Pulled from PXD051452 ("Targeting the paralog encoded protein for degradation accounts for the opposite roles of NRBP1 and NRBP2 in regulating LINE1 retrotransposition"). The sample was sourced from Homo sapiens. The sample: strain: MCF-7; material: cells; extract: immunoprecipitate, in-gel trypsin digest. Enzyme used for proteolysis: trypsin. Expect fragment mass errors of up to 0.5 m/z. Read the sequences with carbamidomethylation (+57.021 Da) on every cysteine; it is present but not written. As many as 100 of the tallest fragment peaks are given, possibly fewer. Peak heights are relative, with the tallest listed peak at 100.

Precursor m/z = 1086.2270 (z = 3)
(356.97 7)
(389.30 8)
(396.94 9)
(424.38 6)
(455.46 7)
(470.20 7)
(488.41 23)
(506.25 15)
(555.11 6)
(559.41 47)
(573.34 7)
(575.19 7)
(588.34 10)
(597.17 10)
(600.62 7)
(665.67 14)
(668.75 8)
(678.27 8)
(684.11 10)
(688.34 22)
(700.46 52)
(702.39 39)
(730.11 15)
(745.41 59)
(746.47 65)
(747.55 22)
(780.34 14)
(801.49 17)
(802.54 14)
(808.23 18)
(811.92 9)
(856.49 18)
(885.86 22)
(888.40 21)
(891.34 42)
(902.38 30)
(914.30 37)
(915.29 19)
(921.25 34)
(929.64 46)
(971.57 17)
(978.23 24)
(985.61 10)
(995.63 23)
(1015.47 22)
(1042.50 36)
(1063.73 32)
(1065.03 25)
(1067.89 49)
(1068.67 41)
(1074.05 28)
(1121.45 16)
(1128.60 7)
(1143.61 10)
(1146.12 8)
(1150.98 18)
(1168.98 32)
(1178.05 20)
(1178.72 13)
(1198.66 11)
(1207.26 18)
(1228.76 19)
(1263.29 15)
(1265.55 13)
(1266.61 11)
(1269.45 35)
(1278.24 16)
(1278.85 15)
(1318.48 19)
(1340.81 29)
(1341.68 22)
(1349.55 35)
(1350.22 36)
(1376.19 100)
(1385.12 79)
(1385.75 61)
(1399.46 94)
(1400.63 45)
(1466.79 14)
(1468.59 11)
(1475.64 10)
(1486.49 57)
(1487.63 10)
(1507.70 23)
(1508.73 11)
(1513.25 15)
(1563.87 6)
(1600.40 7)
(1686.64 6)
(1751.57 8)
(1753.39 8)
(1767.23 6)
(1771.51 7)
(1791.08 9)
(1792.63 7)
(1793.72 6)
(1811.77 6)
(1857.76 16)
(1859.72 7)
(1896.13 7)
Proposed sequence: KYTLPPGVDPTQVSSSLSPEGTLTVE[+14.0157]APM[+15.9949]PK
Certainty: leaning, 70%
Close rivals: KYTLPPGVDPTQVSSSLSPEGTLTVE[+14.0157]AP[+15.9949]MPK (doubtful, 10%); KYTLPPGVDPTQVSSSLSPEGTLTVE[+14.0157]APMP[+15.9949]K (doubtful, 5%)
The fragments leave the site open.
Protein: Heat shock protein beta-1 (HSPB1, P04792)
Species: Homo sapiens
Neutral mass: 3255.659 Da
Peak annotations, taking the likeliest candidate:
y27++ 1376.19
y13 1399.46
b27++ 1385.12
y14 1486.49
b6 700.46
y5 559.41
b18++ 929.64
y13 isotope 1400.63
y6 702.39
b20++ 1042.50
b26++ 1349.55
y8 902.38
b26-H2O++ 1340.81
b19++ 978.23
y4 or b4-H2O 488.41
b29++ 1507.70
y9 1015.47
b17++ 885.86
b23++ 1178.05
b24++ 1228.76
b8 856.49
b9 971.57
y7 801.49
b25++ 1278.24
b22++ 1121.45
b4 506.25
b14-NH3 1466.79
y22++ 1143.61
y14 isotope 1487.63
y4-H2O 470.20